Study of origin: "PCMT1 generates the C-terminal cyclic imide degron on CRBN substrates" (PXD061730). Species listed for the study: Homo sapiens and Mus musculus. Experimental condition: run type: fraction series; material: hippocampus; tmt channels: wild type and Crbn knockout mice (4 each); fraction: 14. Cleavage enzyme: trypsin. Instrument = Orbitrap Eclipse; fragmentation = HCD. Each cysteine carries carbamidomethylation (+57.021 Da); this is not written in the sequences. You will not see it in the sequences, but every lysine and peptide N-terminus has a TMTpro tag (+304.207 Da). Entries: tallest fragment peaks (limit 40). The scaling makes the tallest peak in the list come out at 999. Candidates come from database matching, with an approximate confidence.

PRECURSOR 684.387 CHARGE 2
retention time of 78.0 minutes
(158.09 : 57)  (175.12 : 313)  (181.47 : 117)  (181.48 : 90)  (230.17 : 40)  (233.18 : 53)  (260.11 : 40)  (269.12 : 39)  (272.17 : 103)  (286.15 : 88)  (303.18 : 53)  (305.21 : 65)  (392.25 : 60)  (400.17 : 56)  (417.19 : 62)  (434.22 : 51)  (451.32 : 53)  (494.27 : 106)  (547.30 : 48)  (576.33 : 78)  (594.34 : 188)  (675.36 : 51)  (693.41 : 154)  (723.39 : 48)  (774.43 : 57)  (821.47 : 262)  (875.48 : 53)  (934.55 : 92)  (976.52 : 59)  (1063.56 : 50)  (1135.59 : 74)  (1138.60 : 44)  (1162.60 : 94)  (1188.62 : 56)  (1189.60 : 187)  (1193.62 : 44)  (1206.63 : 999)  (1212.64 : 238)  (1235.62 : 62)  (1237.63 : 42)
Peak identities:
158.09  y1-17
175.12  y1
286.15  y2-17
303.18  y2
305.21  cleaved tag
392.25  b1
417.19  y3-17
434.22  y3
547.30  y4
576.33  b3-18
594.34  b3
675.36  y5
693.41  b4
774.43  y6
821.47  b5
875.48  y7
934.55  b6
976.52  y8
Top candidate: STTVQLMQR - near certain, 99%
Chemical formula: C51[13C]7H103N15[15N]2O18S
Calculated mass: 1366.7563 Da
Share of listed intensity explained: 40%
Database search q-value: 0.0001
Residues the ladder does not order: none